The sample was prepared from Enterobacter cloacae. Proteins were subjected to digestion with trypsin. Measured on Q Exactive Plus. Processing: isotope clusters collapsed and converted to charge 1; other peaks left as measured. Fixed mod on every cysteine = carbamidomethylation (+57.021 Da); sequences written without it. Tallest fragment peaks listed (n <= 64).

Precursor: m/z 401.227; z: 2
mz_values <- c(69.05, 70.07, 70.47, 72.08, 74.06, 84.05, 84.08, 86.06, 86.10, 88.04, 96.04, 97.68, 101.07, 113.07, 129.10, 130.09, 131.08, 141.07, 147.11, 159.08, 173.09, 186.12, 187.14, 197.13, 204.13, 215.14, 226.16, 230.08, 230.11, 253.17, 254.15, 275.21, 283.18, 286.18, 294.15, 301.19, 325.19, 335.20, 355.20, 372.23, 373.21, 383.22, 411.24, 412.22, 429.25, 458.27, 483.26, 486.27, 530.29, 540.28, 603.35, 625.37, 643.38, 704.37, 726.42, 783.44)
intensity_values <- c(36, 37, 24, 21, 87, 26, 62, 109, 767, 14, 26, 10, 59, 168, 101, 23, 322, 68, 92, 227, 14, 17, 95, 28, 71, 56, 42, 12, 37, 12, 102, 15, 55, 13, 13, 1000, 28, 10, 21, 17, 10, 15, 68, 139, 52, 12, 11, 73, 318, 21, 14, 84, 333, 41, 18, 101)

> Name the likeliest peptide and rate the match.
GTLTQPGK - confident

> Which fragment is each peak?
70.07 -> immonium P, 74.06 -> immonium T, 84.05 -> immonium Q-NH3, 84.08 -> immonium K-NH3, 86.10 -> immonium L/I, 101.07 -> immonium Q, 129.10 -> y(1)-H2O, 130.09 -> y(1)-NH3, 131.08 -> a(2), 141.07 -> b(2)-H2O, 147.11 -> y(1), 159.08 -> b(2), 186.12 -> y(2)-H2O, 187.14 -> int TL-CO, 197.13 -> int TL-H2O, 204.13 -> y(2), 215.14 -> int TL, 230.11 -> int TQ, 254.15 -> b(3)-H2O, 283.18 -> y(3)-H2O, 301.19 -> y(3), 355.20 -> b(4)-H2O, 373.21 -> b(4), 411.24 -> y(4)-H2O, 412.22 -> y(4)-NH3, 429.25 -> y(4), 483.26 -> b(5)-H2O, 530.29 -> y(5), 625.37 -> y(6)-H2O, 643.38 -> y(6), 726.42 -> y(7)-H2O

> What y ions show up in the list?
y1, y2, y3, y4, y5 and y6.

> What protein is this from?
Glutamine--tRNA ligase (glnS, A0ABD0BRV9), residues 135 to 142.